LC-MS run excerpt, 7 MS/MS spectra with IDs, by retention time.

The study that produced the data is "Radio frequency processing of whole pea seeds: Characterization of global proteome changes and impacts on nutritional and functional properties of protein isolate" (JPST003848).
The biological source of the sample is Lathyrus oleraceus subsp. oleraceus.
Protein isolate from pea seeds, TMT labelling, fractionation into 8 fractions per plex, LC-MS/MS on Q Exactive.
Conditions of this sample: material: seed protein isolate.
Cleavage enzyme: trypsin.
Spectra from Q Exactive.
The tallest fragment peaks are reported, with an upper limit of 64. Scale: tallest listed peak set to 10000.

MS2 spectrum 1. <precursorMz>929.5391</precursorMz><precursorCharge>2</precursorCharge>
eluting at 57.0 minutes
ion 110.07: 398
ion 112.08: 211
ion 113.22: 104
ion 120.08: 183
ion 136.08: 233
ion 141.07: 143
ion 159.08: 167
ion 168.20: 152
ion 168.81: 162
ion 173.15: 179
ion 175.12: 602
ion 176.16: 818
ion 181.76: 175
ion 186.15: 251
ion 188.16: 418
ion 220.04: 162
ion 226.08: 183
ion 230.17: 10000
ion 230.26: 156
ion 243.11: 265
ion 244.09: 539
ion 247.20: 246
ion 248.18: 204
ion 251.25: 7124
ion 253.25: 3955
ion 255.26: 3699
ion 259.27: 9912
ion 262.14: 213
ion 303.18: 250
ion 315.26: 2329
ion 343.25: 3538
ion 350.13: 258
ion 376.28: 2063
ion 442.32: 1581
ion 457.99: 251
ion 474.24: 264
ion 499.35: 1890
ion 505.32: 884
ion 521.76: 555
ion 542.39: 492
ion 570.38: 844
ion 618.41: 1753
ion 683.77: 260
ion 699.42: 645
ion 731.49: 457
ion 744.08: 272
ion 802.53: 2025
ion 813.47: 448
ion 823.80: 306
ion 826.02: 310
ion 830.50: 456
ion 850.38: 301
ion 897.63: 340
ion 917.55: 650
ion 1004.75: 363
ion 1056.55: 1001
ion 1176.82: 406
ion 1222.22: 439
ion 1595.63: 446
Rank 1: [TMT6plex]-IVGAENQDAILEK[TMT6plex]
Certainty: 99%
Competing matches: n/a
Modified residues: a TMT 6/10/11-plex tag on the N-terminus and a TMT 6/10/11-plex tag on K13 | Protein match: Seed biotin-containing protein SBP65 (KIW84_057599, A0A9D4X1H4) | Position in protein: 167-179
Annotation: 376.28 -> y1, 505.32 -> y2, 618.41 -> y3, 731.49 -> y4, 802.53 -> y5, 917.55 -> y6, 343.25 -> b1, 442.32 -> b2, 499.35 -> b3, 570.38 -> b4, 699.42 -> b5, 813.47 -> b6, 1056.55 -> b8, 315.26 -> a1, 542.39 -> a4, 230.17 -> tag ion

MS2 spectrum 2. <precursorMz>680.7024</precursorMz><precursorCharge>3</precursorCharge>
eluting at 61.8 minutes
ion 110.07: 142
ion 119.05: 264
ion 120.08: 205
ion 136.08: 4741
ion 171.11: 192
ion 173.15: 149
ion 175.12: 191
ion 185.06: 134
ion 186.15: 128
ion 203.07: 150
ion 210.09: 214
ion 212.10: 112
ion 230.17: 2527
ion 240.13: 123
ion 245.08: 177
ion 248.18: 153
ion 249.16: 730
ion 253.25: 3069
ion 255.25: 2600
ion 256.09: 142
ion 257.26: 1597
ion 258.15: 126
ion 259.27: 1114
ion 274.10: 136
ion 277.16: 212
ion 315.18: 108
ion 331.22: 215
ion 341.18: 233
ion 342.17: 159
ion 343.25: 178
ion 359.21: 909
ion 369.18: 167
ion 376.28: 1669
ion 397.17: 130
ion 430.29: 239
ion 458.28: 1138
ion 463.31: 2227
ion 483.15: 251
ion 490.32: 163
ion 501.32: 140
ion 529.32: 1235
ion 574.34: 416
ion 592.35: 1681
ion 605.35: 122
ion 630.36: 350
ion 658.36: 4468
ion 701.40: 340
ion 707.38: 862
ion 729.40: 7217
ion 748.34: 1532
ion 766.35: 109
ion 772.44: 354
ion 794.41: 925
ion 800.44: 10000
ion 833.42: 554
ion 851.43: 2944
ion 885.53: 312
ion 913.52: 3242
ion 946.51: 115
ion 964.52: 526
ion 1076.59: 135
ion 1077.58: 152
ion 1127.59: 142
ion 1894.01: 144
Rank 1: [TMT6plex]-EVAEAALYLGSDESK[TMT6plex]
Certainty: 99%
Competing matches: n/a
Modified residues: a TMT 6/10/11-plex tag on the N-terminus and a TMT 6/10/11-plex tag on K15 | Protein match: Secoisolariciresinol dehydrogenase-like (KIW84_074374, A0A9D4VR44) | Position in protein: 230-244
Annotation: 376.28 -> y1, 463.31 -> y2, 592.35 -> y3, 707.38 -> y4, 794.41 -> y5, 851.43 -> y6, 964.52 -> y7, 1127.59 -> y8, 359.21 -> b1, 458.28 -> b2, 529.32 -> b3, 658.36 -> b4, 729.40 -> b5, 800.44 -> b6, 913.52 -> b7, 1076.59 -> b8, 574.34 -> y3-H2O, 833.42 -> y6-H2O, 946.51 -> y7-H2O, 331.22 -> a1, 430.29 -> a2, 501.32 -> a3, 630.36 -> a4, 701.40 -> a5, 772.44 -> a6, 885.53 -> a7, 171.11 -> int. VA, 185.06 -> int. SD-H2O, 203.07 -> int. SD, 240.13 -> int. LGS-H2O, 245.08 -> int. DE, 249.16 -> int. LY-CO, 258.15 -> int. LGS, 277.16 -> int. LY, 136.08 -> imm. Y, 230.17 -> tag ion

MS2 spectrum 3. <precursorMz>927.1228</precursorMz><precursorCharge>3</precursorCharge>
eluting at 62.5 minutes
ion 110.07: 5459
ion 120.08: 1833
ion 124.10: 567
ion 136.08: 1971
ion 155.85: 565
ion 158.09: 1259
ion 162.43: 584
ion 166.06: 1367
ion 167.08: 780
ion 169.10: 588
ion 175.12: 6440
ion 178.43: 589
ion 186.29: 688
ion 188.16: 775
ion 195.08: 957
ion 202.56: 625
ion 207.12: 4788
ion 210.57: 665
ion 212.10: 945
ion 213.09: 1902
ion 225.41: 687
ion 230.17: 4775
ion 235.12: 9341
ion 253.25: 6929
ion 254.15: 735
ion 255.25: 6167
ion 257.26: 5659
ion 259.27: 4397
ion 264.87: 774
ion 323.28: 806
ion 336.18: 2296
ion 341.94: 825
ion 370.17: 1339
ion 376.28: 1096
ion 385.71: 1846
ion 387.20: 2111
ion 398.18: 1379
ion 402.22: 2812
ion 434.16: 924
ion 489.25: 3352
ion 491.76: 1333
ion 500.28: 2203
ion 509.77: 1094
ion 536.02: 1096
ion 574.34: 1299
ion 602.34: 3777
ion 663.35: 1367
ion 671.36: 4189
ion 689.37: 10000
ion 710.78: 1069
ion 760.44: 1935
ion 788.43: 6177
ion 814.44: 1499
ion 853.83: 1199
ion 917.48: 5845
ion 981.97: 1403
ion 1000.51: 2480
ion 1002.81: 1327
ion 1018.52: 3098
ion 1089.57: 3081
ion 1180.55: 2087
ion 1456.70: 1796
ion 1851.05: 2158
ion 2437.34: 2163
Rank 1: [TMT6plex]-GDSISVETAPHYLTFSSEEIPDR
Certainty: 99%
Competing matches: n/a
Modified residues: a TMT 6/10/11-plex tag on the N-terminus | Protein match: allantoinase (KIW84_015483, A0A9D5H0T8) | Position in protein: 316-338
Annotation: 175.12 -> y1, 387.20 -> y3, 500.28 -> y4, 1180.55 -> y10, 1456.70 -> y12, 402.22 -> b2, 489.25 -> b3, 602.34 -> b4, 689.37 -> b5, 788.43 -> b6, 917.48 -> b7, 1018.52 -> b8, 1089.57 -> b9, 158.09 -> y1-NH3, 370.17 -> y3-NH3, 671.36 -> b5-H2O, 1000.51 -> b8-H2O, 574.34 -> a4, 760.44 -> a6, 169.10 -> int. AP, 207.12 -> int. PH-CO, 213.09 -> int. PD, 235.12 -> int. PH, 398.18 -> int. PHY, 110.07 -> imm. H, 120.08 -> imm. F, 136.08 -> imm. Y, 230.17 -> tag ion

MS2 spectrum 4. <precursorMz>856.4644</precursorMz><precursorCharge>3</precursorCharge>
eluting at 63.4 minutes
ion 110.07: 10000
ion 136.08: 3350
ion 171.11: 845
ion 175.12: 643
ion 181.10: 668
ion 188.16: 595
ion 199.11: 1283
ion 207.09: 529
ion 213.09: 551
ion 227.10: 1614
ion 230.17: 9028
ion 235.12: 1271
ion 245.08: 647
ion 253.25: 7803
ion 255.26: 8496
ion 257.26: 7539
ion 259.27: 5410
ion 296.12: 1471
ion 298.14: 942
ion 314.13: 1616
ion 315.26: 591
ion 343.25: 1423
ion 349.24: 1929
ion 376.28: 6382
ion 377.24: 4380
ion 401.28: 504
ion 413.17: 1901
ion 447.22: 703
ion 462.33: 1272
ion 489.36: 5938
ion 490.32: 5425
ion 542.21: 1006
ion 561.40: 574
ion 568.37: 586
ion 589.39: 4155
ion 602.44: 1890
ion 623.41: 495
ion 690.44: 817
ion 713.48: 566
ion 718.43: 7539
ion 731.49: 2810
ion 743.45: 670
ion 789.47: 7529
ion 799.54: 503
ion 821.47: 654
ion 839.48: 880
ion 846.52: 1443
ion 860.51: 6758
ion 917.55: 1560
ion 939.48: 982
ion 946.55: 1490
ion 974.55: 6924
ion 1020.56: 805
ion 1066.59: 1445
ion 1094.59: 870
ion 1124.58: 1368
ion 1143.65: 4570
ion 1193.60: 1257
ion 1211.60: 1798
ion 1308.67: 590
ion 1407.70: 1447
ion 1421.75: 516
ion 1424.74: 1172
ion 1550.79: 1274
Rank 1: [TMT6plex]-FIVEAANHPTDPEADEILK[TMT6plex]
Certainty: 99%
Competing matches: n/a
Modified residues: a TMT 6/10/11-plex tag on the N-terminus and a TMT 6/10/11-plex tag on K19
Annotation: 376.28 -> y1, 489.36 -> y2, 602.44 -> y3, 731.49 -> y4, 846.52 -> y5, 917.55 -> y6, 1143.65 -> y8, 377.24 -> b1, 490.32 -> b2, 589.39 -> b3, 718.43 -> b4, 789.47 -> b5, 860.51 -> b6, 974.55 -> b7, 1424.74 -> b11, 713.48 -> y4-H2O, 1094.59 -> b8-NH3, 349.24 -> a1, 462.33 -> a2, 561.40 -> a3, 690.44 -> a4, 946.55 -> a7, 171.11 -> int. PT-CO, 181.10 -> int. PT-H2O, 199.11 -> int. PT, 213.09 -> int. DP, 227.10 -> int. PE, 235.12 -> int. HP, 245.08 -> int. DE, 296.12 -> int. PTD-H2O, 298.14 -> int. PEA, 314.13 -> int. PTD, 413.17 -> int. DPEA, 542.21 -> int. PEADE, 110.07 -> imm. H, 230.17 -> tag ion

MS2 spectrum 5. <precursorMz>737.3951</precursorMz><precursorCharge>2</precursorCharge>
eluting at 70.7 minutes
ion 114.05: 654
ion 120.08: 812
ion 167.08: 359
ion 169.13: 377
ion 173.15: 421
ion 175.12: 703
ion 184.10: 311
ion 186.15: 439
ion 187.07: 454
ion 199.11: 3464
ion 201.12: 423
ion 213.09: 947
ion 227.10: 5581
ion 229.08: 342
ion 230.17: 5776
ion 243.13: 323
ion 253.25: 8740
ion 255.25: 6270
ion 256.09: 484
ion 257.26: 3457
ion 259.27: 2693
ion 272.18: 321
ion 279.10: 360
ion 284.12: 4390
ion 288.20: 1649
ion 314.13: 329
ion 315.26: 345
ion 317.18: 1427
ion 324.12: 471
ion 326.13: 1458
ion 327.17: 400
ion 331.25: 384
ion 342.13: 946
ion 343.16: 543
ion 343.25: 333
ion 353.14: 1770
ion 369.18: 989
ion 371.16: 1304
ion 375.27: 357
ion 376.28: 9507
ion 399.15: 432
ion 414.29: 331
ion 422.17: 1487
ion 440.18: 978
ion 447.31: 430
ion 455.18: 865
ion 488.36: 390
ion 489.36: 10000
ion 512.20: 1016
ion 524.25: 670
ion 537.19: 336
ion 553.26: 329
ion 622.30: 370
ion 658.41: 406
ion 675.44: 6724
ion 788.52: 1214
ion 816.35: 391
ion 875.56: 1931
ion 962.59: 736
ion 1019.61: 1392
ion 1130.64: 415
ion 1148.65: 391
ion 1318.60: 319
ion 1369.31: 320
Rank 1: [Acetyl]-ADPEGSSLWLK[TMT6plex]
Certainty: 99%
Competing matches: n/a
Modified residues: acetylation on the N-terminus and a TMT 6/10/11-plex tag on K11 | Protein match: Long chain acyl-CoA synthetase 8 (KIW84_053074, A0A9D4WRR2) | Position in protein: 2-12
Annotation: 376.28 -> y1, 489.36 -> y2, 675.44 -> y3, 788.52 -> y4, 875.56 -> y5, 962.59 -> y6, 1019.61 -> y7, 1148.65 -> y8, 114.05 -> b1, 229.08 -> b2, 326.13 -> b3, 455.18 -> b4, 512.20 -> b5, 658.41 -> y3-NH3, 1130.64 -> y8-H2O, 284.12 -> int. PEG, 324.12 -> int. DPE-H2O, 342.13 -> int. DPE, 371.16 -> int. PEGS, 399.15 -> int. DPEG, 230.17 -> tag ion

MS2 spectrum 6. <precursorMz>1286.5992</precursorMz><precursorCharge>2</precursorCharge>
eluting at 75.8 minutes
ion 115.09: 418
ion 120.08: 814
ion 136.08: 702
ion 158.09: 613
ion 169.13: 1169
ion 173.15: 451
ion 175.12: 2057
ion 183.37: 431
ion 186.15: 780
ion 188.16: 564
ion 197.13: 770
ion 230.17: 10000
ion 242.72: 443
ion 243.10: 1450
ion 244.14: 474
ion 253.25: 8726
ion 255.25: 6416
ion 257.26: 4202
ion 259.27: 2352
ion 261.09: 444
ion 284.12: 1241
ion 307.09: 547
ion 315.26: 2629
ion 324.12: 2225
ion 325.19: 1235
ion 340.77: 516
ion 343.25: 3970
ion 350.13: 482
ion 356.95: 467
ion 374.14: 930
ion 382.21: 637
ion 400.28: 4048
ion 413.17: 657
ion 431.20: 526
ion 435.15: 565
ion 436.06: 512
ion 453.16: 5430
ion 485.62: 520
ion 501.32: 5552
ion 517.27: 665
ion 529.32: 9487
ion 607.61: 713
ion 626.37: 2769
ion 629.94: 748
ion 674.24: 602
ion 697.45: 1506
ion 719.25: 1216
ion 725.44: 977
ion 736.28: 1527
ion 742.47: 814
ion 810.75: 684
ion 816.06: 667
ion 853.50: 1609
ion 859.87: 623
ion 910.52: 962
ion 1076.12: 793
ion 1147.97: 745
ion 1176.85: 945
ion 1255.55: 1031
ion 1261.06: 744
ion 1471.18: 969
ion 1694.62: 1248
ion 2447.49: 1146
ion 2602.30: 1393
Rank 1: [+229.1629]-LGEPVQGYEDFTASLPADEC[+45.9877]R
Certainty: 90%
Competing matches: n/a
Protein match: Actin-depolymerizing factor 2 (KIW84_014675, A0A9D5BNR1) | Position in protein: 53-73
Annotation: 175.12 -> y1, 324.12 -> y2, 453.16 -> y3, 736.28 -> y6, 1255.55 -> y11, 343.25 -> b1, 400.28 -> b2, 529.32 -> b3, 626.37 -> b4, 725.44 -> b5, 853.50 -> b6, 910.52 -> b7, 158.09 -> y1-NH3, 307.09 -> y2-NH3, 435.15 -> y3-H2O, 719.25 -> y6-NH3, 315.26 -> a1, 501.32 -> a3, 697.45 -> a5, 169.13 -> int. PV-CO, 197.13 -> int. PV, 284.12 -> int. GEP, 325.19 -> int. PVQ, 382.21 -> int. PVQG, 413.17 -> int. PADE, 120.08 -> imm. F, 136.08 -> imm. Y, 230.17 -> tag ion

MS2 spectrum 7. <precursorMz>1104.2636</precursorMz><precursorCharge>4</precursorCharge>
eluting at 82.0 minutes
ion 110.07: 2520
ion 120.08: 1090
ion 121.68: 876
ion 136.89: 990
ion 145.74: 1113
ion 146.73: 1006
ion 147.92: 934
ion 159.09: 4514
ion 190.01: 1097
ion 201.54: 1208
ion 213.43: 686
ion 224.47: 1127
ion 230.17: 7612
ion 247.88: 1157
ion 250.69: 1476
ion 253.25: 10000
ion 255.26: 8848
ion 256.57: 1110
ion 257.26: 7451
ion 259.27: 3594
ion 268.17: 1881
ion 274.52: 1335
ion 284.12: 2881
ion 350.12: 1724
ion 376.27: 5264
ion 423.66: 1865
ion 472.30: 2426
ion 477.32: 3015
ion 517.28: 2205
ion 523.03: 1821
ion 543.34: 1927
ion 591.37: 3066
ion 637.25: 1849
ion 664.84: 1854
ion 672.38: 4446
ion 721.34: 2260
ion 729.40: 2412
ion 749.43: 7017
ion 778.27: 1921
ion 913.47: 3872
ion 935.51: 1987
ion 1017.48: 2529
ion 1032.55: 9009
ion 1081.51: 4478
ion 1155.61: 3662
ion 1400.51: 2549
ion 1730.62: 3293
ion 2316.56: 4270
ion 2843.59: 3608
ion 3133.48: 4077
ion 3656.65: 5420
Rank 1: [+229.1629]-LEAEGPSIEEGPLHDDNEWNISVLDDC[+45.9877]EPADGTNTK[+229.1629]
Certainty: 90%
Competing matches: n/a
Protein match: Ubiquitin-like modifier-activating enzyme 5 (KIW84_051696, A0A9D5ADZ1) | Position in protein: 345-380
Annotation: 376.27 -> y1, 477.32 -> y2, 591.37 -> y3, 749.43 -> y5, 935.51 -> y7, 1032.55 -> y8, 472.30 -> b2, 543.34 -> b3, 672.38 -> b4, 729.40 -> b5, 913.47 -> b7, 1155.61 -> b9, 1081.51 -> b18(2+), 268.17 -> int. GPL, 284.12 -> int. EGP, 110.07 -> imm. H, 159.09 -> imm. W, 230.17 -> tag ion